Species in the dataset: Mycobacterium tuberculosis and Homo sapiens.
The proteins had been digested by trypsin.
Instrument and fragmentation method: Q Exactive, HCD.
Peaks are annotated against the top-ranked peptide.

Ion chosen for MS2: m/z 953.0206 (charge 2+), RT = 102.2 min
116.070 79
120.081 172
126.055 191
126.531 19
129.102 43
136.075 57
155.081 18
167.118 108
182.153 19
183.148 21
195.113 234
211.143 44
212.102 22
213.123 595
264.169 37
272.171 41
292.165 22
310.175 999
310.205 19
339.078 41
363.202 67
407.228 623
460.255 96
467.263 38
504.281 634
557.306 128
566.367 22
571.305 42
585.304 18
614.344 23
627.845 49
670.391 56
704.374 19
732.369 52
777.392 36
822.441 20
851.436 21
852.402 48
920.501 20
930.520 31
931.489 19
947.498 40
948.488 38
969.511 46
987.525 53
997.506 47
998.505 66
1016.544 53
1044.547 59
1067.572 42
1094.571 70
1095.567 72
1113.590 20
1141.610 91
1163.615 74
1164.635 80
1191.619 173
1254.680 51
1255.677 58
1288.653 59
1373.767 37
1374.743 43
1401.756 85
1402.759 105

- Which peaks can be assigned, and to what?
  y1 (116.070), y2 (213.123), y3 (310.175), y4 (407.228), y5 (504.281), b2 (211.143), b7 (670.391), b10 (987.525), b12 (1141.610), b13 (1254.680), b14 (1401.756), y2-H2O (195.113), y3-H2O (292.165), b10-H2O (969.511), a2 (183.148), internal GP (155.081), internal GPG (212.102), internal PPPA (363.202), internal PPPPA (460.255), internal PPPPPA (557.306), internal PYGPGI (585.304), imm F (120.081), imm Y (136.075), b13 M+1 (1255.677), b14 M+1 (1402.759)

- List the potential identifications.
  IPPPPPAPYGPGIFPPPPP
Chance of being right: 99%
Close rivals: n/a